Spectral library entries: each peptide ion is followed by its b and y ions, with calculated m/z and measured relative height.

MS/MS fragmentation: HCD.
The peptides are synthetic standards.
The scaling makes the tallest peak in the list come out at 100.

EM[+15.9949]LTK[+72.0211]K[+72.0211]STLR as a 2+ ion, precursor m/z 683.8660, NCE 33
175.12 21 y1
277.09 30 b2
288.20 9 y2
389.25 17 y3
390.17 6 b3
438.76 10 y6++
476.28 62 y4
489.28 9 y7++
491.22 1 b4
545.83 3 y8++
619.34 7 y9++
676.40 85 y5
691.33 1 b5
876.51 78 y6
977.56 100 y7
1090.65 84 y8

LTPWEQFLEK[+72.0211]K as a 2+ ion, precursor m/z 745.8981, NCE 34
147.11 56 y1
215.14 37 b2
347.23 71 y2
476.27 31 y3
498.27 50 b4
589.36 37 y4
638.83 100 y9++
736.42 39 y5
864.48 30 y6
993.53 98 y7
1179.60 64 y8
1276.66 67 y9

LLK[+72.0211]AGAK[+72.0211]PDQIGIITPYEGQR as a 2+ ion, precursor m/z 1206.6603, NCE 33
175.12 15 y1
227.18 3 b2
360.20 23 y3
427.29 29 b3
489.24 6 y4
498.33 10 b4
555.35 7 b5
626.39 16 b6
749.36 60 y6
826.50 14 b7
850.41 32 y7
963.49 25 y8
1076.57 4 y9
1133.59 41 y10
1246.68 8 y11
1374.74 19 y12
1489.76 4 y13
1586.82 100 y14
1786.93 6 y15
1857.97 4 y16
1914.99 4 y17
1986.03 4 y18

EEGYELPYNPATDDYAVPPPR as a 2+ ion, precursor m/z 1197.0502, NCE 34
175.12 12 y1
259.09 4 b2
316.11 6 b3
369.22 5 y3
466.28 100 y4
479.18 4 b4
565.35 6 y5
799.45 27 y7
914.47 14 y8
1130.55 6 y10
1298.64 52 y12
1412.68 9 y13
1672.80 52 y15

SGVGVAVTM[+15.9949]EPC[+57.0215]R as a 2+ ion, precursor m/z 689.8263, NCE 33
145.06 9 b2
175.12 44 y1
244.13 38 b3
301.15 100 b4
400.22 38 b5
471.26 27 b6
561.24 4 y4
671.37 14 b8
818.41 9 b9
1135.52 27 y10

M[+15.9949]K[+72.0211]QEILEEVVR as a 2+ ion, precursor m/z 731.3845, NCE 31
175.12 100 y1
274.19 17 y2
348.16 54 b2
373.26 17 y3
416.22 8 b6++
476.22 25 b3
480.74 7 b7++
502.30 29 y4
605.26 30 b4
631.34 30 y5
657.87 2 y10++
718.34 4 b5
744.43 55 y6
831.43 2 b6
857.51 49 y7
986.55 76 y8
1089.51 6 b8
1114.61 59 y9
1287.65 2 b10
1314.73 7 y10

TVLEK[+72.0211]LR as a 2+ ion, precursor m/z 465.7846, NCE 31
175.12 22 y1
201.12 3 b2
288.20 23 y2
309.18 3 y4++
314.21 12 b3
322.19 1 b5++
365.73 5 y5++
443.25 3 b4
488.32 1 y3
617.36 100 y4
643.37 5 b5
730.45 40 y5
756.45 1 b6

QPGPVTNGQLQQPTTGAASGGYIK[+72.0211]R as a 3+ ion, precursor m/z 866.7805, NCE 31
175.12 100 y1
226.12 48 b2
375.24 10 y2
479.26 45 b5
580.31 14 b6
651.38 11 y4
675.85 40 y13++
694.35 32 b7
708.40 24 y5
751.37 17 b8
765.43 52 y6
852.46 75 y7
860.45 6 y16++
879.43 19 b9
923.49 51 y8
924.48 4 y17++
992.52 28 b10
994.53 2 y9
1051.55 29 y10
1120.57 17 b11
1152.60 7 y11
1248.63 3 b12
1253.65 3 y12

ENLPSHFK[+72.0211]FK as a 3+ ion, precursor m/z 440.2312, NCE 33
147.11 100 y1
244.09 7 b2
294.18 18 y2
389.72 21 y5++
433.23 10 y6++
481.76 17 y7++
494.30 9 y3
641.37 12 y4
865.46 13 y6

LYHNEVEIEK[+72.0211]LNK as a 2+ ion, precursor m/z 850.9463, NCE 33
147.11 33 y1
261.16 83 y2
374.24 25 y3
414.21 75 b3
528.26 18 b4
574.36 38 y4
657.30 32 b5
703.40 28 y5
712.87 100 y11++
756.37 28 b6
794.40 12 y12++
816.48 22 y6
885.41 34 b7
945.53 39 y7
998.49 26 b8
1044.59 40 y8
1127.54 32 b9
1173.64 36 y9
1287.68 83 y10
1327.65 30 b10
1424.74 14 y11
1440.74 8 b11

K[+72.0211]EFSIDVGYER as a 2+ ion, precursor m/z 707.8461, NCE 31
175.12 25 y1
304.16 6 y2
312.16 29 y5++
330.17 78 b2
426.22 4 y7++
446.23 1 b7++
467.22 4 y3
477.23 26 b3
524.25 28 y4
543.27 1 y9++
556.27 1 b9++
564.27 6 b4
620.79 1 b10++
623.31 51 y5
677.35 1 b5
738.34 39 y6
792.38 1 b6
851.43 23 y7
938.46 50 y8
948.47 1 b8
1085.53 100 y9
1214.57 21 y10

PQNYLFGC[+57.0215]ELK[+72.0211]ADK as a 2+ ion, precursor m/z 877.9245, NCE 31
147.11 54 y1
226.12 99 b2
262.14 71 y2
333.18 11 y3
340.16 100 b3
496.74 28 y8++
503.22 39 b4
533.29 65 y4
616.31 25 b5
646.38 17 y5
763.38 12 b6
820.40 3 b7
980.43 3 b8
992.47 11 y8
1139.54 2 y9
1222.56 1 b10
1415.69 4 y11

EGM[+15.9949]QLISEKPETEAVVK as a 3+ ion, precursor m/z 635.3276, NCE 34
147.11 35 y1
173.13 13 y3++
187.07 4 b2
246.18 21 y2
334.11 6 b3
416.29 6 y4
436.74 19 y8++
500.79 15 y9++
565.31 6 y10++
608.82 26 y11++
646.38 8 y6
665.37 29 y12++
721.91 13 y13++
775.42 5 y7
785.94 6 y14++
872.47 100 y8
1000.57 7 y9
1216.64 9 y11
1329.73 3 y12

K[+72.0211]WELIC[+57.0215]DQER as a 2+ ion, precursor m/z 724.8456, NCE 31
175.12 100 y1
304.16 7 y2
387.20 90 b2
432.22 25 y3
516.25 62 b3
547.25 11 y4
629.33 13 b4
1145.53 1 b8